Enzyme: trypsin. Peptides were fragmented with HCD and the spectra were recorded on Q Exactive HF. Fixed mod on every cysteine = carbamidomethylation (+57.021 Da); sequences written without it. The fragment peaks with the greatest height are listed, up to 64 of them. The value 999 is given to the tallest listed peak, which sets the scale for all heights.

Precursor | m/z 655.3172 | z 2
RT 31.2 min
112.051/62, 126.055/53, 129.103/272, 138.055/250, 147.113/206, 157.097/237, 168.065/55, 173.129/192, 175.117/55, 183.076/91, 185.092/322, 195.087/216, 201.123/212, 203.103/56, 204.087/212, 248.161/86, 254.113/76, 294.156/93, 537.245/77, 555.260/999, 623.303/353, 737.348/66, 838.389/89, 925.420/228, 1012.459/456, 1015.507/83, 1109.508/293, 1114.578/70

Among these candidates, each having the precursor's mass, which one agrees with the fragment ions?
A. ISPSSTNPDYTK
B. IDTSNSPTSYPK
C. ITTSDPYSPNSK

A.

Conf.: 99%
Fragment assignments: {"129.103": "y1-H2O", "147.113": "y1", "157.097": "int. SP-CO", "173.129": "a2", "185.092": "int. SP", "201.123": "b2", "248.161": "y2", "555.260": "y10 2+", "623.303": "y5", "737.348": "y6", "838.389": "y7", "925.420": "y8", "1012.459": "y9", "1109.508": "y10"}